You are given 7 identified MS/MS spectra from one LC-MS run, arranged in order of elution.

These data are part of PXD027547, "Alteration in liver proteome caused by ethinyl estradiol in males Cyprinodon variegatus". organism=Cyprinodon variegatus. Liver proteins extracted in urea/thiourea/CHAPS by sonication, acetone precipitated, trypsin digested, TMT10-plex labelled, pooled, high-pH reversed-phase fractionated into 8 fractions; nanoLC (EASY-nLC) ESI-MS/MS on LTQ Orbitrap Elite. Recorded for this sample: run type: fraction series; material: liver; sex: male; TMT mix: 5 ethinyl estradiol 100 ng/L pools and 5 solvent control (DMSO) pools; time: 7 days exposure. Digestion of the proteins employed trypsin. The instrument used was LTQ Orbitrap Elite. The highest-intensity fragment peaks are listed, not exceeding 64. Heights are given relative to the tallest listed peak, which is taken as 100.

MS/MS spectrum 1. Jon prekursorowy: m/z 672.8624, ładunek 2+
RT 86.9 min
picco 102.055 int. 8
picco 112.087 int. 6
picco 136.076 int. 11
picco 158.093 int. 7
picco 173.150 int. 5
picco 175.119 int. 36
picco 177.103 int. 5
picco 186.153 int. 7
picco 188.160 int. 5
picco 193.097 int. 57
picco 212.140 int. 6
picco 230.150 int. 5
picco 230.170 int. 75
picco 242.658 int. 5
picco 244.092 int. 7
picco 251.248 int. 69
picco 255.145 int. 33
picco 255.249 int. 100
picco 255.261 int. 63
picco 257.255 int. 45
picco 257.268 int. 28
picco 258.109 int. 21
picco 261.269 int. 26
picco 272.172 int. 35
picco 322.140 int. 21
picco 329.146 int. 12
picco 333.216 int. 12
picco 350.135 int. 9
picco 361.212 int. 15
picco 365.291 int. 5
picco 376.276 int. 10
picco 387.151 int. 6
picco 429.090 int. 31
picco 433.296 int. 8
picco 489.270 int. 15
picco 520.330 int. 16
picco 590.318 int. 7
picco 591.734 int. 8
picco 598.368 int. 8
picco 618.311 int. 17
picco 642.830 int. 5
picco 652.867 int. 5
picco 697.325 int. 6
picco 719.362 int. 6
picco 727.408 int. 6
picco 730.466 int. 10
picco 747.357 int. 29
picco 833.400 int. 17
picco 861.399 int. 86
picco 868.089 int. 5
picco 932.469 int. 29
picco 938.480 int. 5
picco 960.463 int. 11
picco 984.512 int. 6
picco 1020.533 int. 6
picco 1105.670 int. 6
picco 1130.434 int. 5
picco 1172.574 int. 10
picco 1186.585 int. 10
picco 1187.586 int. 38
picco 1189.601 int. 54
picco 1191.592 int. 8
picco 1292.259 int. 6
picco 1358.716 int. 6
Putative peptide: [TMT6plex]-MQEENVIPR, 0.99
Modifications: a TMT 6/10/11-plex tag on the N-terminus
Molecular formula: C54[13C]4H98N15[15N]O18S
Observed mass: 1343.710 Da
Marked peaks: [(175.119, "y1"), (272.172, "y2"), (598.368, "y5"), (727.408, "y6"), (984.512, "y8"), (361.212, "b1"), (489.270, "b2"), (618.311, "b3"), (747.357, "b4"), (861.399, "b5"), (960.463, "b6"), (158.093, "y1-NH3"), (255.145, "y2-NH3"), (333.216, "a1"), (590.318, "a3"), (719.362, "a4"), (833.400, "a5"), (932.469, "a6"), (387.151, "int(QEE)"), (102.055, "imm E"), (112.087, "imm R-NH3"), (230.170, "cleaved tag")]

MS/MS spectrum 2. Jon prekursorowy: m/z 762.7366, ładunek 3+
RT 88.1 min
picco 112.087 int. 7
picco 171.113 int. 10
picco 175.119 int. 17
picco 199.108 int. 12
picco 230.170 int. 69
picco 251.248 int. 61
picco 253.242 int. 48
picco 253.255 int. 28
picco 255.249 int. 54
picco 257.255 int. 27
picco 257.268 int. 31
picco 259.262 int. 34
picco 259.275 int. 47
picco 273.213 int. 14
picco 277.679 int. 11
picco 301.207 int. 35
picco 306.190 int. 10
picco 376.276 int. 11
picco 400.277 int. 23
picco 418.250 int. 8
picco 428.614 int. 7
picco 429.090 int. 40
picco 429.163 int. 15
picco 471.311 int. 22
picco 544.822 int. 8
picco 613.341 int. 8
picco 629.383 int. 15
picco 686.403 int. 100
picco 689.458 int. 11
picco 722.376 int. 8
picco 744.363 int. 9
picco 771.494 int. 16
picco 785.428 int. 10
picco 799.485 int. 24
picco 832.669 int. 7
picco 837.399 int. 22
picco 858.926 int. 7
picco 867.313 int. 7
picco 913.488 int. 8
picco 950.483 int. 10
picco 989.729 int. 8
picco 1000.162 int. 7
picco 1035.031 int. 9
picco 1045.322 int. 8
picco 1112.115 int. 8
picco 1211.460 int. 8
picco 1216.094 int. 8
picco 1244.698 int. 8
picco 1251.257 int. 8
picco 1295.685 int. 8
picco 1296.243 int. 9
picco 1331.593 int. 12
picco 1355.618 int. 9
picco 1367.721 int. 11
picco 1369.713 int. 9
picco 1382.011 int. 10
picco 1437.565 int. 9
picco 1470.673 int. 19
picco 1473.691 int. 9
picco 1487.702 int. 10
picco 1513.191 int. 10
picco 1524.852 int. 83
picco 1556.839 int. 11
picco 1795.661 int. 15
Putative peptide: [TMT6plex]-AVATGGIPTDDEQATGLERR, 0.90
Modifications: a TMT 6/10/11-plex tag on the N-terminus
Molecular formula: C92[13C]4H161N28[15N]O35
Observed mass: 2285.188 Da
Marked peaks: [(175.119, "y1"), (1487.702, "y13"), (744.363, "y13++"), (301.207, "b1"), (400.277, "b2"), (471.311, "b3"), (629.383, "b5"), (686.403, "b6"), (799.485, "b7"), (613.341, "y5-NH3"), (785.428, "y7-NH3"), (913.488, "y8-NH3"), (1470.673, "y13-NH3"), (273.213, "a1"), (771.494, "a7"), (429.163, "int(PTDD)"), (112.087, "imm R-NH3"), (230.170, "cleaved tag")]

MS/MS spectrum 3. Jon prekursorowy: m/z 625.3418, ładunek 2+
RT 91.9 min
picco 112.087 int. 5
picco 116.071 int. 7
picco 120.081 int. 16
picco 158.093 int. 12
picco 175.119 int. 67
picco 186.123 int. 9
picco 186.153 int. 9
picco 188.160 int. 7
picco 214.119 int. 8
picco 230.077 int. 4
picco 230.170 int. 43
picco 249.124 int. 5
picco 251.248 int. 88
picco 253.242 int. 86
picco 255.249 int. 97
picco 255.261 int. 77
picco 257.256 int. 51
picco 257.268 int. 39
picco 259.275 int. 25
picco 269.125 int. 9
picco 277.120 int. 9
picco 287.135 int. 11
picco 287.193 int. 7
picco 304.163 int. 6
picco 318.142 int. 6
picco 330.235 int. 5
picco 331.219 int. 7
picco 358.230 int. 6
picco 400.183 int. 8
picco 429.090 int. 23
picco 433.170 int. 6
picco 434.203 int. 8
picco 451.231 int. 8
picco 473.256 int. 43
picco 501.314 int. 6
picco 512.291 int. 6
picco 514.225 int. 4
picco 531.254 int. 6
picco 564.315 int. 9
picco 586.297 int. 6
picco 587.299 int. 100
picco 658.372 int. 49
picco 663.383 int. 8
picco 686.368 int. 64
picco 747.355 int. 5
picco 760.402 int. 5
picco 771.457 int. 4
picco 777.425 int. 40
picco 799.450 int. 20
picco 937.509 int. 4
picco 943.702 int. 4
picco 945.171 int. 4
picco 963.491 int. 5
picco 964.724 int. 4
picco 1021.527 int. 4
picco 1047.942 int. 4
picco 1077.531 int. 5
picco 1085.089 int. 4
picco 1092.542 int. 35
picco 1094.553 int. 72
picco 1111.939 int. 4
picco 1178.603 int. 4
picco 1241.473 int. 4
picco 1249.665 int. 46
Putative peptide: [TMT6plex]-GADNVIFER, 0.99
Modifications: a TMT 6/10/11-plex tag on the N-terminus
Molecular formula: C52[13C]4H89N14[15N]O17
Observed mass: 1248.669 Da
Marked peaks: [(175.119, "y1"), (304.163, "y2"), (451.231, "y3"), (564.315, "y4"), (663.383, "y5"), (777.425, "y6"), (963.491, "y8"), (287.193, "b1"), (358.230, "b2"), (473.256, "b3"), (587.299, "b4"), (686.368, "b5"), (799.450, "b6"), (158.093, "y1-NH3"), (287.135, "y2-NH3"), (434.203, "y3-NH3"), (760.402, "y6-NH3"), (330.235, "a2"), (658.372, "a5"), (771.457, "a6"), (400.183, "int(ADNV)"), (112.087, "imm R-NH3"), (120.081, "imm F"), (230.170, "cleaved tag")]

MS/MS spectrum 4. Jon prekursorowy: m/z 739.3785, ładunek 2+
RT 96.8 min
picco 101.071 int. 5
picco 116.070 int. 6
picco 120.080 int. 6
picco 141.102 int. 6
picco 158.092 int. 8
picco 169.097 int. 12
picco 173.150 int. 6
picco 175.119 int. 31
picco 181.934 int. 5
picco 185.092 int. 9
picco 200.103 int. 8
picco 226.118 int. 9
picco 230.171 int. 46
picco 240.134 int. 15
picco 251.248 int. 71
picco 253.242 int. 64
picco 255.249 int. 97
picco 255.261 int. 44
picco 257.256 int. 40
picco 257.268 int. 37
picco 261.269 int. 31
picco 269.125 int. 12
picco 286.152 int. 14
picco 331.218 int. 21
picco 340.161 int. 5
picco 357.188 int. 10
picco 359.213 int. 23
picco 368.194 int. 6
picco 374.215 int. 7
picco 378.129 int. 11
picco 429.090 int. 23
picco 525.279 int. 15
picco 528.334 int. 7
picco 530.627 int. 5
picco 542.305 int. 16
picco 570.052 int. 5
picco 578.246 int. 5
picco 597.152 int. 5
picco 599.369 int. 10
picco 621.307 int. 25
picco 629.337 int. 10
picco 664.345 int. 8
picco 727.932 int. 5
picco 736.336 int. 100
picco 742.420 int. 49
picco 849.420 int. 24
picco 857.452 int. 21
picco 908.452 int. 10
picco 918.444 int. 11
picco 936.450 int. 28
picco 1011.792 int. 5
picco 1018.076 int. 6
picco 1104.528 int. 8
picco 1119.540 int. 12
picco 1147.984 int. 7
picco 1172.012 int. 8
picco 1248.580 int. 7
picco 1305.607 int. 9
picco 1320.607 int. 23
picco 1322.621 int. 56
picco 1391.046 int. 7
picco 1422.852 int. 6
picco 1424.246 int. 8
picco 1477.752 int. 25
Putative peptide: [TMT6plex]-EFDDLSPAAQR, 0.99
Modifications: a TMT 6/10/11-plex tag on the N-terminus
Molecular formula: C61[13C]4H101N16[15N]O22
Observed mass: 1476.742 Da
Marked peaks: [(175.119, "y1"), (374.215, "y3"), (542.305, "y5"), (629.337, "y6"), (742.420, "y7"), (857.452, "y8"), (1119.540, "y10"), (359.213, "b1"), (621.307, "b3"), (736.336, "b4"), (849.420, "b5"), (936.450, "b6"), (158.092, "y1-NH3"), (286.152, "y2-NH3"), (357.188, "y3-NH3"), (525.279, "y5-NH3"), (918.444, "b6-H2O"), (331.218, "a1"), (908.452, "a6"), (1477.752, "parent"), (240.134, "int(PAA)"), (368.194, "int(PAAQ)"), (378.129, "int(FDD)"), (101.071, "imm Q"), (120.080, "imm F"), (230.171, "cleaved tag")]

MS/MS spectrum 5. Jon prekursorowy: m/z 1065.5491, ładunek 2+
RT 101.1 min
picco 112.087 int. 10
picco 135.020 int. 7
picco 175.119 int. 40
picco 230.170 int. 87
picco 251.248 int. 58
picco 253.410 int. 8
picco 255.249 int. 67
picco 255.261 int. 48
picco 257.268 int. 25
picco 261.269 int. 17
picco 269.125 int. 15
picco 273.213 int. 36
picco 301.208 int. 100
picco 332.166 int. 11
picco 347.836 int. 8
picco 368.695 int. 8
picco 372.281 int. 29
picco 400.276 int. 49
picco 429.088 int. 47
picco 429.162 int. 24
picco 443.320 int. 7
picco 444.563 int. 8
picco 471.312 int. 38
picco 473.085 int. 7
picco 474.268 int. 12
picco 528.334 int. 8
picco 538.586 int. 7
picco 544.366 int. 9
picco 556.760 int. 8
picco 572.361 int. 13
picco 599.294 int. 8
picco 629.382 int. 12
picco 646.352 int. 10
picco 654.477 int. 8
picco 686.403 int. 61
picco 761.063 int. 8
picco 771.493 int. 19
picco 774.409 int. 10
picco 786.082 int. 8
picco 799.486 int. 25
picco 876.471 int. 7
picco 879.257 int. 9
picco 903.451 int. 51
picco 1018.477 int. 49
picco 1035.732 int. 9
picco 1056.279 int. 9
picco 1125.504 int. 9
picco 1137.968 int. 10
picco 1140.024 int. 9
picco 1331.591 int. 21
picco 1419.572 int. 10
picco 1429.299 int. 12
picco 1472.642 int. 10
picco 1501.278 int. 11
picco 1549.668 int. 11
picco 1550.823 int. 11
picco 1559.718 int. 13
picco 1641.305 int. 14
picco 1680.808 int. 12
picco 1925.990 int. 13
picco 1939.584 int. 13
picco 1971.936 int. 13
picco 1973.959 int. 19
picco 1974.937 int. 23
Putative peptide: [TMT6plex]-AVATGGIPTDDEQATGLER, 0.99
Modifications: a TMT 6/10/11-plex tag on the N-terminus
Molecular formula: C86[13C]4H149N24[15N]O34
Observed mass: 2129.084 Da
Marked peaks: [(175.119, "y1"), (474.268, "y4"), (646.352, "y6"), (774.409, "y7"), (903.451, "y8"), (1018.477, "y9"), (301.208, "b1"), (400.276, "b2"), (471.312, "b3"), (572.361, "b4"), (629.382, "b5"), (686.403, "b6"), (799.486, "b7"), (273.213, "a1"), (372.281, "a2"), (443.320, "a3"), (544.366, "a4"), (771.493, "a7"), (429.162, "int(PTDD)"), (112.087, "imm R-NH3"), (230.170, "cleaved tag")]

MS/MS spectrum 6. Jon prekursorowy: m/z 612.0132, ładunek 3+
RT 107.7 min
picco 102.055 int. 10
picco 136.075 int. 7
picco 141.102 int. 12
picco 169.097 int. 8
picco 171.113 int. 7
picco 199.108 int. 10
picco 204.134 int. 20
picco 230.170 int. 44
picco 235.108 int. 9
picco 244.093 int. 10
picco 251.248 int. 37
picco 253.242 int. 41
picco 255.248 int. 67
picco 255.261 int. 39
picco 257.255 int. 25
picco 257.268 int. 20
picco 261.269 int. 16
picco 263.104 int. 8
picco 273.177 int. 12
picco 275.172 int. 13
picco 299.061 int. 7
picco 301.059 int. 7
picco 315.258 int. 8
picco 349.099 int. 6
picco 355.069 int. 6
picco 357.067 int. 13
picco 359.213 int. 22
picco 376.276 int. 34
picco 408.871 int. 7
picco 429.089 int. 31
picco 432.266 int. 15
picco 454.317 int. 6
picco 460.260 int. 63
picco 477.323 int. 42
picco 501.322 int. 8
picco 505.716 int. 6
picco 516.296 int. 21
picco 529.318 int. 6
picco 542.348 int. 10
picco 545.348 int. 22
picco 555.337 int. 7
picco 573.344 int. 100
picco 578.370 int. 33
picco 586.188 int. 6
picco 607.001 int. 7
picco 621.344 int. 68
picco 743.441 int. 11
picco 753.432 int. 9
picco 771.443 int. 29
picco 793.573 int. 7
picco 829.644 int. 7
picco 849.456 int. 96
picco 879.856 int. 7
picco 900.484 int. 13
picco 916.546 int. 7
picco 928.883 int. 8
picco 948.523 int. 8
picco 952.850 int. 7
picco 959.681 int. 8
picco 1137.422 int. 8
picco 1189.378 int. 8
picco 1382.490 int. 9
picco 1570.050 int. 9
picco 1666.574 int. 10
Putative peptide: [TMT6plex]-ETLPTEQDLTTK[TMT6plex], 0.99
Modifications: a TMT 6/10/11-plex tag on the N-terminus and a TMT 6/10/11-plex tag on K12
Molecular formula: C74[13C]8H138N16[15N]2O28
Observed mass: 1833.018 Da
Marked peaks: [(376.276, "y1"), (477.323, "y2"), (578.370, "y3"), (359.213, "b1"), (460.260, "b2"), (573.344, "b3"), (771.443, "b5"), (900.484, "b6"), (555.337, "b3-H2O"), (753.432, "b5-H2O"), (432.266, "a2"), (545.348, "a3"), (102.055, "imm E"), (230.170, "cleaved tag")]

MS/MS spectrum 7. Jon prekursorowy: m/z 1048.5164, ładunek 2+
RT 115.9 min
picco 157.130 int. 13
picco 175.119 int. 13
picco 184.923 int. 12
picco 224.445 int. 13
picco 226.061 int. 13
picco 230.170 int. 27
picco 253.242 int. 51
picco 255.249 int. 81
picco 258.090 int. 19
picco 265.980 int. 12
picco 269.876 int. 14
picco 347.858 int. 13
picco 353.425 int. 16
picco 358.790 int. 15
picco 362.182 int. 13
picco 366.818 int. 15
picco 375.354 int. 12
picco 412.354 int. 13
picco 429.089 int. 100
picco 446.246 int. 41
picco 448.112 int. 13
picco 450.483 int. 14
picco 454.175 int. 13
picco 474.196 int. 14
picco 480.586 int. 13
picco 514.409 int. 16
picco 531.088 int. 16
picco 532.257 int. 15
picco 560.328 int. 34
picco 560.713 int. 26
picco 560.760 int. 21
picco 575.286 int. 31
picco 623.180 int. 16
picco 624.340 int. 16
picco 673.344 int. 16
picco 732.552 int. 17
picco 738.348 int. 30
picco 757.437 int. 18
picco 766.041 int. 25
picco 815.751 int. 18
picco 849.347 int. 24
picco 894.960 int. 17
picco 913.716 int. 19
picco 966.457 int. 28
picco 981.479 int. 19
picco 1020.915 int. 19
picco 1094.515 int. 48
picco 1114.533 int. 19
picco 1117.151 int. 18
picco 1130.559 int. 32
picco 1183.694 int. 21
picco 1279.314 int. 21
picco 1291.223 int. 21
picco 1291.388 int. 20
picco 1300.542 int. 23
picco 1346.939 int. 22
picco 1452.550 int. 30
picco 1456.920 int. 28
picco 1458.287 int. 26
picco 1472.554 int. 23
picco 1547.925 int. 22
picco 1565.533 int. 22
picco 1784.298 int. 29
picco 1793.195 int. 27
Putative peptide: [TMT6plex]-TDEYLDQPC[Carbamidomethyl]IETINR, 0.90
Modifications: a TMT 6/10/11-plex tag on the N-terminus and carbamidomethylation on C9
Molecular formula: C86[13C]4H143N22[15N]O32S
Observed mass: 2095.018 Da
Marked peaks: [(175.119, "y1"), (1130.559, "y9"), (446.246, "b2"), (575.286, "b3"), (738.348, "b4"), (966.457, "b6"), (1094.515, "b7"), (230.170, "cleaved tag")]